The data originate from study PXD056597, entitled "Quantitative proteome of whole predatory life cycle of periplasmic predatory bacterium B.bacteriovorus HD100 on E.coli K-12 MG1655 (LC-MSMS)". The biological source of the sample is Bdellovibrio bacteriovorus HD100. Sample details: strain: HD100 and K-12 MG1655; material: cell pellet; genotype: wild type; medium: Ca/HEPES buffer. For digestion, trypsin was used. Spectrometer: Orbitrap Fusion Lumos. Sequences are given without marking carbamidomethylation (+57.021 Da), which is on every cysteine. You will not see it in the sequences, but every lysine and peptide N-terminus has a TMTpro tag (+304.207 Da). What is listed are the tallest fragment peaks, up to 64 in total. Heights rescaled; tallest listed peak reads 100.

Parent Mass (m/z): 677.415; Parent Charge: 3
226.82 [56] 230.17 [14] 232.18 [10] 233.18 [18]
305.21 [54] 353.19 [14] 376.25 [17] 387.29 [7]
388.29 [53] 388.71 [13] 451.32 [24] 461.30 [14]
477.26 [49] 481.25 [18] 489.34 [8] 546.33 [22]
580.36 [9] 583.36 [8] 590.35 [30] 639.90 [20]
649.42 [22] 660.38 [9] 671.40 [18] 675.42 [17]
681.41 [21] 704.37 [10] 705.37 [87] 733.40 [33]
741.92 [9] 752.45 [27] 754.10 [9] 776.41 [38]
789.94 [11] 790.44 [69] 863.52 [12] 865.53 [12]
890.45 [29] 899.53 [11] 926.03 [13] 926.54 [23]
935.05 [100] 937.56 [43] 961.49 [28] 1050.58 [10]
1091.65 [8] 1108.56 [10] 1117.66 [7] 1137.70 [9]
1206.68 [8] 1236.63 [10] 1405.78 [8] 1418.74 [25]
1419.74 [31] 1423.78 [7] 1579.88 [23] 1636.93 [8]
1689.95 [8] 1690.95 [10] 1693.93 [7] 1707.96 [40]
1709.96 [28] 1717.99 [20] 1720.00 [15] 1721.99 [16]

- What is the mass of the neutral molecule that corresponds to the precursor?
  Applying (m/z − 1.00728) × 3 yields 2029.223 Da.

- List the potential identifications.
  ALEDKLATEK - firm

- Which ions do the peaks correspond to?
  {"whole tag": 305.21, "b1": 376.25, "y1": 451.32, "b2": 489.34, "y2": 580.36, "b5(2+)": 583.36, "b6(2+)": 639.90, "y6(2+)": 649.42, "b7(2+)": 675.42, "y3": 681.41, "b4": 733.40, "y4": 752.45, "y5": 865.53}
Another precursor seems to contribute: GDIDANAFQHKPYLDQQLKDR [z=5] - b2 477.26, b3 590.35, b4 705.37, b5 776.41, b6 890.45, b7 961.49, y6 1091.65, b8 1108.56, y7 1206.68, b9 1236.63, y10 1579.88